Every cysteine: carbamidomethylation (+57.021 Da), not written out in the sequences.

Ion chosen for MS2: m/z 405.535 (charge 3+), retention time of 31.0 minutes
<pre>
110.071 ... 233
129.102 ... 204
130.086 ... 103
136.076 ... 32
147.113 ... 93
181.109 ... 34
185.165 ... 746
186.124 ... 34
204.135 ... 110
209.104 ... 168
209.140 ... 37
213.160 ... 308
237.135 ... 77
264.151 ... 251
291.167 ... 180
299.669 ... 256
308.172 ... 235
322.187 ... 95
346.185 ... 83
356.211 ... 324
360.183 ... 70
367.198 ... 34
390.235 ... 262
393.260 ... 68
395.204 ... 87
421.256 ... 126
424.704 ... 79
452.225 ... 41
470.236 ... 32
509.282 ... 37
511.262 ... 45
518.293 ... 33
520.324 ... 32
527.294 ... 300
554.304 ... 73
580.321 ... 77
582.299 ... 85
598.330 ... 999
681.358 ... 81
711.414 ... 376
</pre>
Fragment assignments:
110.071: Imm-H
129.102: y1-H2O
130.086: y1-NH3
136.076: Imm-Y
147.113: y1
186.124: y2-H2O
204.135: y2
360.183: b6²⁺
367.198: y3
424.704: b7²⁺
511.262: b4
554.304: a5
582.299: b5
Sequence: ERPQAHEYGK (90%)
Formula: C52H79N17O17; Theoretical neutral mass: 1213.5840 Da; Matched intensity: 18%; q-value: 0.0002; Specificity: one end was not made by the enzyme; Order taken from the database: E1-Q4

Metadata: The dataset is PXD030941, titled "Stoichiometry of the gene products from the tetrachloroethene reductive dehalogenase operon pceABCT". Species sampled: Dehalobacter restrictus. The proteins had been digested by trypsin. The peptide ions were fragmented by HCD; the mass spectrometer was Orbitrap Exploris 480.